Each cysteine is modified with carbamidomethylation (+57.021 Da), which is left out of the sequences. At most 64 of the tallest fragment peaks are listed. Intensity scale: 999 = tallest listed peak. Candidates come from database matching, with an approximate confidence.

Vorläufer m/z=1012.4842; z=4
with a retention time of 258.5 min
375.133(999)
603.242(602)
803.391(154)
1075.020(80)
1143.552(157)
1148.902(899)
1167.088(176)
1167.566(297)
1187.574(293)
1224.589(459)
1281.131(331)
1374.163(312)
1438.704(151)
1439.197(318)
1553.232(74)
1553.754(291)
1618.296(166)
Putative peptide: MQDLDPIETQEWLDALESVLDKEGEDRAHYLMTR [0.90]
Calculated monoisotopic mass: 4045.9037 Da
Precursor error: +1.0 ppm
Matched intensity: 79%
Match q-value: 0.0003
Protein match: Pyruvate dehydrogenase E1 component (aceE, Q88QZ5)
Taxon: Pseudomonas putida
Observed mass: 4045.908 Da
Order not shown by the fragments: M1-D3, L4-D5, P6-E8, T9-Q10, A15-L16, E17-D21, K22-R34
Peak assignments:
803.391  y13^2
1075.020  y18^2
1167.088  y20^2
1224.589  y21^2
1281.131  y22^2
1374.163  y23^2
1438.704  y24^2
1553.232  y26^2
1148.902  y29^3
375.133  b3
603.242  b5
1439.197  y24^2+i

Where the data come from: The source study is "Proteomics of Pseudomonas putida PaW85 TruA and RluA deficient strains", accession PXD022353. Origin (species): Pseudomonas putida KT2440. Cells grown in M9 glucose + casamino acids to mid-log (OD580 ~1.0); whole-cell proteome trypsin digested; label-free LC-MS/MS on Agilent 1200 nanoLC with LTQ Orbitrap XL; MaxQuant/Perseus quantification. Sample conditions: strain: PaW85 (KT2440 isogenic); material: whole cells; genotype: truA deletion; medium: M9 glucose + casamino acids; time: mid-log phase. Enzyme used for proteolysis: trypsin. Measurements were performed with LTQ Orbitrap XL as the instrument.